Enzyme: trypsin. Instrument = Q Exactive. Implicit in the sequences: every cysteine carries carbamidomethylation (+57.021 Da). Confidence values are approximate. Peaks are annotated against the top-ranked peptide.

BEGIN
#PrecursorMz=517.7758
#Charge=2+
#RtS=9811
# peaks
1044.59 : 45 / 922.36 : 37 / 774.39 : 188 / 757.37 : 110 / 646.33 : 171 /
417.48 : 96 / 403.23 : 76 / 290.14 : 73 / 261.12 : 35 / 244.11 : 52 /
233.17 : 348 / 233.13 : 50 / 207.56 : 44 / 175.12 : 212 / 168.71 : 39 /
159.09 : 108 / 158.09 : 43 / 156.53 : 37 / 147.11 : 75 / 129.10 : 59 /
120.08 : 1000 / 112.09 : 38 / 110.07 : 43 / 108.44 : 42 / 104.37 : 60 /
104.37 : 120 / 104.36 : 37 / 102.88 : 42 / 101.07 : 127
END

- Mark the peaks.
  101.07 (imm Q), 112.09 (imm R-17), 120.08 (imm F), 158.09 (y1-17), 159.09 (imm W), 175.12 (y1), 233.17 (a2), 244.11 (int(GW)), 290.14 (y2), 403.23 (y3), 646.33 (y5), 757.37 (y6-17), 774.39 (y6)

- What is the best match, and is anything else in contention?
  1. FLQGWLDR | firm

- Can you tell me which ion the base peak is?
  m/z 120.08 represents imm F, namely the immonium ion of phenylalanine.